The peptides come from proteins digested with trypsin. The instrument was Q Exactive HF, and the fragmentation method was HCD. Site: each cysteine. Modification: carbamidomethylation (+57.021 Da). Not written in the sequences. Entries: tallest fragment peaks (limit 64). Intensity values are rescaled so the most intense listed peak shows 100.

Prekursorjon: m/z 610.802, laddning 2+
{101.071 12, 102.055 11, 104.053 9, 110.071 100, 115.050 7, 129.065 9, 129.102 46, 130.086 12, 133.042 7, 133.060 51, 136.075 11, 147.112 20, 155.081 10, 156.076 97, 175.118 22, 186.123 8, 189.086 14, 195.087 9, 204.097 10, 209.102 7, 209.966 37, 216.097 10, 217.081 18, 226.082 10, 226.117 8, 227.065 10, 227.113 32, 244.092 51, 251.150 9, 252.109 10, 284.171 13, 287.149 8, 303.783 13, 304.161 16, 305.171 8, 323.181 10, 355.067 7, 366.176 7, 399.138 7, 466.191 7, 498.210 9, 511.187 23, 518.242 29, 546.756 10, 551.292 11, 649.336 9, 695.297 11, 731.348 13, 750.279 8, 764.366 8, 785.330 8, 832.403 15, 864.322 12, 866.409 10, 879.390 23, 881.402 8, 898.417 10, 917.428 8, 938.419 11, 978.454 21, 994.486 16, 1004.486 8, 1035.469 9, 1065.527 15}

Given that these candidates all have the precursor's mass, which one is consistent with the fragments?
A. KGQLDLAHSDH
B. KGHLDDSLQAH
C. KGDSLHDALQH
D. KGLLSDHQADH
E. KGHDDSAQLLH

Answer B: KGHLDDSLQAH.

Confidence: 99%
Assignments: 101.071 [immonium Q], 110.071 [immonium H], 156.076 [y1], 186.123 [b2], 209.102 [y2-H2O], 227.113 [y2], 305.171 [b3-H2O], 323.181 [b3], 366.176 [int(HLD)], 518.242 [y9++], 546.756 [y10++], 551.292 [b5], 785.330 [y7], 881.402 [y8-NH3], 898.417 [y8], 994.486 [b9], 1035.469 [y9], 1065.527 [b10]